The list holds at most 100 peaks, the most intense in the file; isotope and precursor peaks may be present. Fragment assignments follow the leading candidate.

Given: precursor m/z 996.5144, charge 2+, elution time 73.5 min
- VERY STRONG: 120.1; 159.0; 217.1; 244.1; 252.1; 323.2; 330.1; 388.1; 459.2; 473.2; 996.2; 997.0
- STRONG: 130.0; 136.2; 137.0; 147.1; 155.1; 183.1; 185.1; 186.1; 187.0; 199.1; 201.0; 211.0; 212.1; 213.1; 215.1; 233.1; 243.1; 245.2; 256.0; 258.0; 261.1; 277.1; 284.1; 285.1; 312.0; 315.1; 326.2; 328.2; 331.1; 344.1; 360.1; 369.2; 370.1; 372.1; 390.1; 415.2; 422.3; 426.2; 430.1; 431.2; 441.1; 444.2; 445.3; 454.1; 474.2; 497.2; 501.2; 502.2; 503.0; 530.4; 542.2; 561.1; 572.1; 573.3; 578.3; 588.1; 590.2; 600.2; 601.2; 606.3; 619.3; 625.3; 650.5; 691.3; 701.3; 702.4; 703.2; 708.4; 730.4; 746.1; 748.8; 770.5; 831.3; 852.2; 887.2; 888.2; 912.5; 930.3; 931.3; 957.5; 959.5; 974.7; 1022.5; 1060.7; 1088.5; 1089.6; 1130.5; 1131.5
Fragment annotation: 155.1 (y1); 252.1 (y2); 323.2 (y3); 422.3 (y4); 959.5 (y8); 1088.5 (y9); 217.1 (b2); 330.1 (b3); 459.2 (b4); 606.3 (b5); 701.3 (b6-H2O); 578.3 (a5); 120.1 (immonium F); 136.2 (immonium Y); 1089.6 (y9 M+1)
Shortlist:
1. SELEFLGQEYFNIVAPK(+8) (0.99)
PTMs: a heavy SILAC label on K17
Theoretical neutral mass: 1991.0131 Da
Precursor mass error: +0.6 ppm
Matched intensity: 21%
Cleavages seen: 10 of 16
Protein match: Golgi to ER traffic protein 4 (GET4, Q12125)
Organism: Saccharomyces cerevisiae
Precursor neutral mass: 1991.014 Da

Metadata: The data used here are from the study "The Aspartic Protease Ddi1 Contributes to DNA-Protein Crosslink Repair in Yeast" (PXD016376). Species: Saccharomyces cerevisiae. The study asks whether the conserved aspartic protease Ddi1 helps repair DNA-protein crosslinks in budding yeast. Chromatin from yeast lacking WSS1 and DDI1, complemented with either wild-type DDI1 or the protease-dead ddi1-D220A and treated with hydroxyurea, was compared by SILAC proteomics. Sample details: material: chromatin fraction. The peptides result from digestion with trypsin. The instrument in this experiment was Orbitrap Fusion; ions were fragmented by HCD. Low-resolution MS/MS; allow 0.5 m/z on fragment masses.